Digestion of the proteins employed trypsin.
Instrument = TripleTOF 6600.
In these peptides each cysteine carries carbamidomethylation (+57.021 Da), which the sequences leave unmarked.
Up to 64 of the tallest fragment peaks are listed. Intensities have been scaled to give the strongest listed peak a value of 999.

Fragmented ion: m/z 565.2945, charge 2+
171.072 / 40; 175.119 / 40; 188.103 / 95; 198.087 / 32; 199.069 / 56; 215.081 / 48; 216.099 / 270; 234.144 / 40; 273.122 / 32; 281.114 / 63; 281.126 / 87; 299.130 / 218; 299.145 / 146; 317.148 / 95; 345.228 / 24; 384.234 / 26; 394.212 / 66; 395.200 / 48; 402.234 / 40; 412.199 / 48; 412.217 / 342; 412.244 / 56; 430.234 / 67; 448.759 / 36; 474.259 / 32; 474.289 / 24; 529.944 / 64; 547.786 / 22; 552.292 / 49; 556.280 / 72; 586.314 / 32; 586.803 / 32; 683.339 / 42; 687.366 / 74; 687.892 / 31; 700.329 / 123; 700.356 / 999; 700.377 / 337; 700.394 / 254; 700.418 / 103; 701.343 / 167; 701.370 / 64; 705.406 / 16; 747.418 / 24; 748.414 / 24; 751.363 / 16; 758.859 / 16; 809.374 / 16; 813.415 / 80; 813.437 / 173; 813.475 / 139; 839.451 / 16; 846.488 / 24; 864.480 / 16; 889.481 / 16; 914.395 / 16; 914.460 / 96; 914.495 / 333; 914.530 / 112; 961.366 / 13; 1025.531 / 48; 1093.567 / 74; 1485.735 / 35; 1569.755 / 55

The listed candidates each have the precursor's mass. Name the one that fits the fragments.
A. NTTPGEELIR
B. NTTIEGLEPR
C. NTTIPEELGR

Choice C, NTTIPEELGR. Count the b and y ions that match: 5 for A, 7 for B and 9 for C.

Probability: 0.99
Fragment ions: y1 (175.119); a2 (188.103); b2-H2O (198.087); b2-NH3 (199.069); b2 (216.099); b3-H2O (299.130); b3 (317.148); y3 (345.228); a4 (402.234); b4-H2O (412.217); b4 (430.234); y4 (474.259); p-H2O²⁺ (556.280); y6-NH3 (683.339); y6 (700.356); y7 (813.437); y8 (914.495)